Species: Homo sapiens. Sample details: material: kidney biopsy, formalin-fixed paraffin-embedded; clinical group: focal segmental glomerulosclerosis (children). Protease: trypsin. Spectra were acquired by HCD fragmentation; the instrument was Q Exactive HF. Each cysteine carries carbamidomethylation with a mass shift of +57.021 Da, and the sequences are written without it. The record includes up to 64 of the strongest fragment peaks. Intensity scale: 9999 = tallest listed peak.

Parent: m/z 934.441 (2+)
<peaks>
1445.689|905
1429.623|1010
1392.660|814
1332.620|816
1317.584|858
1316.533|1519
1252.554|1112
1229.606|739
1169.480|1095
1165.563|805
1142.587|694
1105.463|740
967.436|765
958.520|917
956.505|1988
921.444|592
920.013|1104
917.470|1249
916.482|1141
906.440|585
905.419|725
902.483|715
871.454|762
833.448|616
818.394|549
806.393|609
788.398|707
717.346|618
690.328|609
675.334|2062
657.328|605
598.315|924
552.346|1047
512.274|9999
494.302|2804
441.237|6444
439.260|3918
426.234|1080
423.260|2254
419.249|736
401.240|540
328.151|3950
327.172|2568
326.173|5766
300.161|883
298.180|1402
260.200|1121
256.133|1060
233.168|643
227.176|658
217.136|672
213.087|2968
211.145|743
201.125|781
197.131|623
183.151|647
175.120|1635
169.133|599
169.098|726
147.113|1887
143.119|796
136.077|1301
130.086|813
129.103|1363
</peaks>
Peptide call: [Formyl]-SPLIIFSDCDM[Oxidation]NNAVK 0.40; none of these 0.60
Observed mass: 1866.867 Da
Labelled peaks:
<peaks>
1445.689|905 <n/a>
1429.623|1010 <y12>
1392.660|814 <n/a>
1332.620|816 <n/a>
1317.584|858 <n/a>
1316.533|1519 <y11>
1252.554|1112 <n/a>
1229.606|739 <n/a>
1169.480|1095 <y10>
1165.563|805 <n/a>
1142.587|694 <n/a>
1105.463|740 <y10-64>
967.436|765 <n/a>
958.520|917 <n/a>
956.505|1988 <n/a>
921.444|592 <n/a>
920.013|1104 <n/a>
917.470|1249 <n/a>
916.482|1141 <n/a>
906.440|585 <n/a>
905.419|725 <n/a>
902.483|715 <n/a>
871.454|762 <n/a>
833.448|616 <n/a>
818.394|549 <n/a>
806.393|609 <n/a>
788.398|707 <n/a>
717.346|618 <n/a>
690.328|609 <n/a>
675.334|2062 <n/a>
657.328|605 <n/a>
598.315|924 <n/a>
552.346|1047 <b5>
512.274|9999 <n/a>
494.302|2804 <n/a>
441.237|6444 <n/a>
439.260|3918 <b4>
426.234|1080 <n/a>
423.260|2254 <n/a>
419.249|736 <n/a>
401.240|540 <n/a>
328.151|3950 <n/a>
327.172|2568 <n/a>
326.173|5766 <b3>
300.161|883 <n/a>
298.180|1402 <a3>
260.200|1121 <n/a>
256.133|1060 <n/a>
233.168|643 <n/a>
227.176|658 <n/a>
217.136|672 <n/a>
213.087|2968 <b2>
211.145|743 <n/a>
201.125|781 <n/a>
197.131|623 <n/a>
183.151|647 <n/a>
175.120|1635 <n/a>
169.133|599 <n/a>
169.098|726 <n/a>
147.113|1887 <y1>
143.119|796 <n/a>
136.077|1301 <n/a>
130.086|813 <y1-17>
129.103|1363 <y1-18>
</peaks>